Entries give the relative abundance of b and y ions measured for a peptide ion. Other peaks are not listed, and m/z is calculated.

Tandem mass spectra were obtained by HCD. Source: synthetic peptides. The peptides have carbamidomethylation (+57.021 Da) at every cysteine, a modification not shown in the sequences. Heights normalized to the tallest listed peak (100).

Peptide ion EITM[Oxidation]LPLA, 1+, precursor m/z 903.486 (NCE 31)
203.139,21% (y2)
243.134,27% (b2)
300.192,100% (y3)
344.182,48% (b3)
413.276,71% (y4)
491.217,96% (b4)
604.301,27% (b5)

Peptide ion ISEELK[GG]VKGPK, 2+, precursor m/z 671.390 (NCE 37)
147.113,13% (y1)
201.123,29% (b2)
244.166,33% (y2)
301.187,100% (y3)
429.282,63% (y4)
459.209,30% (b4)
506.811,10% (y8 2+)
528.350,68% (y5)
571.332,14% (y9 2+)
614.848,58% (y10 2+)
770.488,85% (y6)
814.430,7% (b6)
883.572,59% (y7)
1012.615,52% (y8)
1141.658,28% (y9)
1228.690,53% (y10)

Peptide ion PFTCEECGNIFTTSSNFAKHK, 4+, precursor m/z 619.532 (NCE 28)
147.113,15% (y1)
245.128,5% (b2)
284.172,12% (y2)
346.176,9% (b3)
412.267,4% (y3)
423.219,2% (y11 3+)
459.743,8% (y8 2+)
483.304,3% (y4)
510.267,21% (y9 2+)
560.791,57% (y10 2+)
571.279,5% (y15 3+)
634.325,100% (y11 2+)
635.249,18% (b5)
690.867,13% (y12 2+)
744.415,5% (y6)
747.889,5% (y13 2+)
764.292,22% (b6)
776.399,30% (y14 2+)
831.447,7% (y7)
856.415,17% (y15 2+)
918.479,11% (y8)
920.936,4% (y16 2+)
924.323,6% (b7)
981.344,6% (b8)
1019.527,12% (y9)
1095.387,17% (b9)
1120.575,7% (y10)
1208.471,4% (b10)
1267.643,4% (y11)

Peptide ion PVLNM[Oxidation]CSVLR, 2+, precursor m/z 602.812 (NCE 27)
175.119,14% (y1)
197.128,77% (b2)
288.203,12% (y2)
310.213,26% (b3)
387.271,2% (y3)
391.188,2% (y6 2+)
424.255,7% (b4)
448.210,7% (y7 2+)
474.303,3% (y4)
504.752,28% (y8 2+)
554.286,9% (y9 2+)
634.334,14% (y5)
781.370,15% (y6)
895.412,60% (y7)
1008.497,100% (y8)
1030.506,3% (b9)
1107.565,12% (y9)

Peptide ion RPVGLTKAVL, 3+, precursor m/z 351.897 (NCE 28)
132.102,49% (y1)
254.161,45% (b2)
353.230,15% (b3)
376.742,3% (b7 2+)
410.251,100% (b4)
412.261,25% (b8 2+)
430.302,7% (y4)
461.795,9% (b9 2+)
523.335,16% (b5)
531.350,25% (y5)
624.383,14% (b6)
752.478,11% (b7)
823.515,3% (b8)

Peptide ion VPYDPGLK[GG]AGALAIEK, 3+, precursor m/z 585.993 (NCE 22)
147.113,3% (y1)
197.128,10% (b2)
276.155,6% (y2)
360.192,5% (b3)
386.732,5% (y8 2+)
389.239,2% (y3)
460.277,7% (y4)
475.219,49% (b4)
492.761,26% (b8 2+)
507.801,34% (y9 2+)
528.280,16% (b9 2+)
556.790,3% (b10 2+)
564.343,5% (y10 2+)
573.361,11% (y5)
592.309,8% (b11 2+)
629.293,9% (b6)
641.380,100% (y12 2+)
644.398,9% (y6)
648.851,3% (b12 2+)
684.370,2% (b13 2+)
698.893,8% (y13 2+)
701.419,72% (y7)
742.377,50% (b7)
772.456,81% (y8)
780.425,35% (y14 2+)
805.433,2% (b15 2+)
828.951,48% (y15 2+)
984.515,3% (b8)
1014.594,5% (y9)

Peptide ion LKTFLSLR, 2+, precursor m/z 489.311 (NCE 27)
175.119,2% (y1)
242.186,26% (b2)
343.234,5% (b3)
375.235,5% (y3)
432.769,20% (y7 2+)
488.319,8% (y4)
490.302,2% (b4)
603.386,1% (b5)
635.388,20% (y5)
736.435,100% (y6)
864.530,2% (y7)

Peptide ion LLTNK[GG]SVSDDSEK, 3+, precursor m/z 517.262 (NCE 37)
147.113,37% (y1)
227.175,25% (b2)
276.155,15% (y2)
363.187,27% (y3)
478.214,29% (y4)
593.241,20% (y5)
680.273,100% (y6)
779.342,36% (y7)
866.374,55% (y8)
1108.512,9% (y9)

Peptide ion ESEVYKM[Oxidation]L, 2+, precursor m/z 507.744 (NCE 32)
132.102,18% (y1)
217.082,30% (b2)
279.137,82% (y2)
285.651,3% (y4 2+)
335.186,4% (y5 2+)
346.124,19% (b3)
407.232,83% (y3)
445.193,6% (b4)
570.296,100% (y4)
608.256,4% (b5)
669.364,40% (y5)
736.351,2% (b6)
798.407,14% (y6)
883.387,4% (b7)
885.439,7% (y7)

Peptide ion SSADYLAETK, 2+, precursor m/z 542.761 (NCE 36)
147.113,30% (y1)
175.071,83% (b2)
246.108,6% (b3)
248.160,98% (y2)
361.135,18% (b4)
362.697,1% (y6 2+)
377.203,33% (y3)
448.240,100% (y4)
524.199,3% (b5)
561.324,68% (y5)
724.388,68% (y6)
839.415,68% (y7)
910.452,55% (y8)
997.484,8% (y9)

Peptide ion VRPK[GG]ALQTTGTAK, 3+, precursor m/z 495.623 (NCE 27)
147.113,7% (y1)
218.150,6% (y2)
256.177,37% (b2)
298.187,5% (b4 2+)
333.706,20% (b5 2+)
353.690,6% (y7 2+)
390.248,38% (b6 2+)
410.232,11% (y8 2+)
454.277,22% (b7 2+)
477.267,38% (y5)
504.801,7% (b8 2+)
578.314,100% (y6)
595.367,15% (b4)
615.346,23% (y11 2+)
666.405,41% (b5)
693.397,8% (y12 2+)
706.373,79% (y7)
779.489,28% (b6)
819.457,16% (y8)
890.494,9% (y9)
907.547,5% (b7)

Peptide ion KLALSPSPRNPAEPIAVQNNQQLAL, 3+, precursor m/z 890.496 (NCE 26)
132.102,8% (y1)
203.139,20% (y2)
242.186,3% (b2)
313.223,6% (b3)
316.223,8% (y3)
426.307,8% (b4)
444.282,6% (y4)
513.340,15% (b5)
532.814,6% (b10 2+)
616.859,22% (b12 2+)
681.380,100% (b13 2+)
729.907,9% (b14 2+)
786.449,57% (b15 2+)
821.967,71% (b16 2+)
871.502,84% (b17 2+)
928.485,5% (y8)
935.531,46% (b18 2+)
992.552,21% (b19 2+)
1049.574,20% (b20 2+)
1113.603,24% (b21 2+)
1122.590,6% (y21 2+)
1177.632,18% (b22 2+)
1179.132,15% (y22 2+)
1308.727,6% (y12)